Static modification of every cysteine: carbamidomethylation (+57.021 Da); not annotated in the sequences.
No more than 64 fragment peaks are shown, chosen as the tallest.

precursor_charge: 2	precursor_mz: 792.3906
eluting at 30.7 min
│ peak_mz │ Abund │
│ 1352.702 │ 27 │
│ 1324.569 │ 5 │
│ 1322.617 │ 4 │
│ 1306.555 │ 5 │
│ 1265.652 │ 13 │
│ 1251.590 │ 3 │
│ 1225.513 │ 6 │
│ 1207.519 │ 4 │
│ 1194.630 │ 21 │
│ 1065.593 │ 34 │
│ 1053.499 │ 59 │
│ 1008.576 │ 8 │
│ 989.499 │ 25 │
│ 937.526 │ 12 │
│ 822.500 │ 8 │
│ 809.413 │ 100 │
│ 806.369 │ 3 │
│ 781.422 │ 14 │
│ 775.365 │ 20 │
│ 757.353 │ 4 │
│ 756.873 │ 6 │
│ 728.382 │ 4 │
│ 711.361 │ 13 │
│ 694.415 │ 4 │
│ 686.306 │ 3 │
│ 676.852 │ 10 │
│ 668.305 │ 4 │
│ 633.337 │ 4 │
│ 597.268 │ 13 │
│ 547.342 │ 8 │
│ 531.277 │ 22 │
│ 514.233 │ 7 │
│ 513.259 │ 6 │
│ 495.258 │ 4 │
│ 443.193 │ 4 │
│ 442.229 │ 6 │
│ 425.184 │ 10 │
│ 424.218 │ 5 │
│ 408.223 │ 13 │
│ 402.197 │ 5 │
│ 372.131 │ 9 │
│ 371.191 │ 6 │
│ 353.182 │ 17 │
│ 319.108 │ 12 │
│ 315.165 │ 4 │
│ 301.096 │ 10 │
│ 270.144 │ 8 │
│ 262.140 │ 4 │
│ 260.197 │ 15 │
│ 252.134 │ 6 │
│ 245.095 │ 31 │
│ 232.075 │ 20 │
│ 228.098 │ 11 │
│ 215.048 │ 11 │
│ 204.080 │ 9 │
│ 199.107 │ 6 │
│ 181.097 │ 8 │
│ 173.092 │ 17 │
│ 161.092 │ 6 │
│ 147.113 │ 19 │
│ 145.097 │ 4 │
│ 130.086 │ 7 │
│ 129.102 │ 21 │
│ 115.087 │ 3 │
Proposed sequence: ACSAEGADKFSTVLK (99%)
Chemical formula: C67H110N18O24S
Backbone bonds with an ion: 13 of 14
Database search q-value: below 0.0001
Protein: alpha-galactosidase (SMACR_08771, A0A8S8ZFF5)
Location: 317-331
Neutral mass: 1582.767 Da
Peak labels:
ion	m/z
y(1)	147.113
y(2)	260.197
y(5)	547.342
y(6)	694.415
y(7)	822.500
y(8)	937.526
y(9)	1008.576
y(10)	1065.593
y(11)	1194.630
y(12)	1265.652
y(12)^2	633.337
y(13)	1352.702
y(13)^2	676.852
y(14)^2	756.873
b(2)	232.075
b(3)	319.108
b(12)	1225.513
b(13)	1324.569
y(1)-H2O	129.102
y(1)-NH3	130.086
b(3)-H2O	301.096
b(4)-H2O	372.131
b(12)-H2O	1207.519
b(13)-H2O	1306.555
a(2)	204.080
Probably mixed in: KADSPGGPVPM(ox)PTATAA, 2+, precursor 792.39. Ions: y(2) 161.092, y(3) 262.140, b(3) 315.165, b(4) 402.197, y(6) 531.277, y(8) 775.365, b(9) 809.413, b(11) 1053.499

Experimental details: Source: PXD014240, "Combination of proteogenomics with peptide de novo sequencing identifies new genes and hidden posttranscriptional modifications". Origin (species): Sordaria macrospora. Digest: trypsin.